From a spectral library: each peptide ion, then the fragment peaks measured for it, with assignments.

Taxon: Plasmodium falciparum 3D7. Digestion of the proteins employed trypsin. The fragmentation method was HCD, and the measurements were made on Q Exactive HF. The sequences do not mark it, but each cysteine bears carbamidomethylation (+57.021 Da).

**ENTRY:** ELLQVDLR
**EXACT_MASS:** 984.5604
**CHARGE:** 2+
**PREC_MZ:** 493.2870
69.0704/16
70.0657/85
72.0813/131 V immonium
74.0607/23
84.0449/91 E-H2O immonium
84.0813/91
86.0969/1000 L/I immonium
87.0558/31
88.0399/21 D immonium
101.0712/76 Q immonium
102.0555/60 a1
104.0532/31
106.0655/13
110.0714/82
112.0872/16 R-NH3 immonium
113.0719/13
115.0867/13
116.0708/17
120.0809/92
129.0662/23
129.1021/71
130.0863/25
131.1176/47
136.0756/118
141.0657/25
147.1127/31
155.1178/14
156.1134/15
158.0924/37 y1-NH3
170.1176/22
171.1492/23
175.1189/154 y1
183.1125/45
197.1283/111
199.1802/71
200.1395/22 QV-CO internal
201.1231/36 DL-CO internal
204.1347/20
212.1033/13
214.1438/13
214.1806/23
215.1022/16 VD internal
215.1389/318 a2
225.1229/59 b2-H2O
228.1349/32 QV internal
229.1176/14 DL internal
242.1497/78 LQ internal
243.1330/84 b2
247.1090/19
255.1460/16
271.1772/36 y2-NH3
288.2026/571 y2
306.6764/31 y5-H2O++
317.2188/15
338.2065/18 b3-H2O
386.2015/17 y3-NH3
403.2299/76 y3
472.2873/15
502.2997/79 y4
612.3436/26 y5-H2O
613.3305/79 y5-NH3
630.3563/138 y5
743.4410/120 y6
747.3490/15
How sure: almost certain, 99%

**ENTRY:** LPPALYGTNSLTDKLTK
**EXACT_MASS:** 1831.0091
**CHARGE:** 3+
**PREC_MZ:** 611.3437
126.0548/82
129.0658/94
129.1022/643 y1-H2O
130.0862/218 y1-NH3
136.0755/623 Y immonium
141.1021/401
147.1125/274 y1
157.0605/123
159.0915/114
169.0970/1000
173.1284/231
174.0874/131
175.1187/189
183.1121/75
183.1490/506 a2
184.0715/116
185.1284/79
201.1228/164
202.0823/348
203.0665/133
211.1439/220 b2
220.0919/116
226.1182/141
228.1345/101
230.1130/77
230.1491/75 y2-H2O
233.1289/140
244.1284/97
248.1598/253 y2
249.1594/117
261.1224/166
266.1490/119 PPA internal
270.1450/69
279.1447/73
282.1808/424 PAL internal
297.1551/169 NSL-H2O internal
315.1664/177 NSL internal
345.1754/99 TDK internal
351.2376/75 a4
361.2426/156 y3
379.2334/215 b4
389.1812/511
417.2482/92
440.2475/73
458.2578/158 LTDK internal
488.2515/103
489.3372/237 y4
542.2977/120 PPALY internal
559.3074/71
575.2850/80
581.1942/133
604.3630/99 y5
670.3502/72
682.3555/105
700.3631/70
705.4135/384 y6
814.4040/77
818.4949/124 y7
883.4295/70
905.5200/98 y8
1019.5576/85 y9
1177.6348/231 y11
1340.7073/174 y12
1341.6940/74
How sure: almost certain, 99%

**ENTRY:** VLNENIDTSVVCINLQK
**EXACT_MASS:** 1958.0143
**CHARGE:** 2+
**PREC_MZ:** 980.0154
136.0759/155
147.1131/64 y1
169.0975/85
175.0496/48
185.1642/238 a2
199.0700/84
201.1228/86
213.1594/171 b2
216.0967/80
219.6091/199
219.6357/1000
226.0833/111
227.0681/64
228.1336/183
240.1339/68
244.0937/264
246.1262/71
257.1591/66 y2-H2O
258.1460/84 y2-NH3
260.1056/62
274.1216/63
274.7397/65
275.1706/75 y2
282.1808/65
327.2012/154 b3
341.1098/53
343.1623/80 NID internal
345.1107/94
357.1762/104 LNE internal
358.1376/159 NEN internal
373.1895/57 VCI internal
385.1702/76
388.1631/109 CIN internal
388.2550/106 y3
394.0801/73
456.2465/60 b4
502.2985/223 y4
615.3867/61 y5
626.3578/60
666.3394/57 b6-NH3
667.3364/58
758.3746/71 y6-NH3
775.4055/126 y6
855.3636/56
874.4708/123 y7
1060.5739/93 y9
1276.6415/161 y11
1443.2942/60
How sure: almost certain, 99%

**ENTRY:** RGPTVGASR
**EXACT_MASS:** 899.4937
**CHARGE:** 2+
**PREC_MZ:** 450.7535
70.0658/827 P immonium
72.0815/153 V immonium
84.0450/345
84.0814/680
86.0969/86
87.0558/187
89.0716/74
101.0714/644
110.0716/687
112.0873/360 R-NH3 immonium
115.0869/137
116.0710/100
127.0868/88
129.1025/547
130.0614/78
130.0865/253
131.0817/1000
140.0818/83
147.1130/263
155.0809/93
157.1086/223 y1-H2O
158.0926/230 y1-NH3
159.0766/347
169.1085/213
175.1192/532 y1
197.1037/157 b2-NH3
216.1343/72
221.1032/140
234.1446/185
243.1094/115
245.1245/176 y2-NH3
248.1146/90
249.0981/163
252.1093/187
307.1566/72
309.0902/99
344.1933/101 y7++
345.1757/99
362.1593/93
362.6722/104
363.1357/140
380.1687/128
390.2084/110 y4
396.1996/85
412.2286/80 b4
426.2225/84
428.7430/74
441.7501/158 parent-H2O++
442.2424/616 parent-NH3++
459.2202/80
476.2472/212
483.3034/97
489.2772/85 y5
557.2576/157
568.3218/151 b6
590.3286/104 y6
611.3637/186 a7
613.3092/132
639.3557/146 b7
687.3753/177 y7
698.3982/121 a8
726.3961/105 b8
727.3813/72 y8-NH3
744.4001/341 y8
How sure: almost certain, 99%

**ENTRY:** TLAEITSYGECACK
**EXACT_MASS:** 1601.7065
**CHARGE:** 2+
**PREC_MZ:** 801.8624
120.0811/138
129.1022/428 y1-H2O
130.0866/117 y1-NH3
133.0428/77 C(cam) immonium
133.0607/76
136.0757/455 Y immonium
141.1027/126
147.0768/75
147.1125/178 y1
158.0936/75
164.3369/71
169.0973/185
169.1336/77
171.0761/89
173.0911/91 AE-CO internal
173.1289/82
175.1193/192
177.5633/78
185.1286/116 LA internal
185.1640/88
187.1440/1000 a2
197.1303/160 b2-H2O
200.1386/119
201.0869/299 AE internal
201.1237/138
212.1021/100
215.1392/704 b2
226.0816/122
226.1204/86
228.1340/106
244.0932/219
252.1339/104
268.1641/153 b3-H2O
270.1455/174
272.1704/95
286.1758/264 b3
307.1423/267 y2
326.1744/86
335.9549/79
344.1478/98
357.1782/82
378.1801/117 y3
383.2296/82
415.2183/139 b4
464.6875/76
497.2765/109
538.2112/272 y4
557.2978/109
566.2409/86
590.2854/73
724.2720/287 y6
747.8180/145
806.3146/79
809.5902/84
887.3337/168 y7
974.3713/167 y8
1065.2963/85
1075.4196/250 y9
1104.0859/87
1496.5828/79
How sure: almost certain, 99%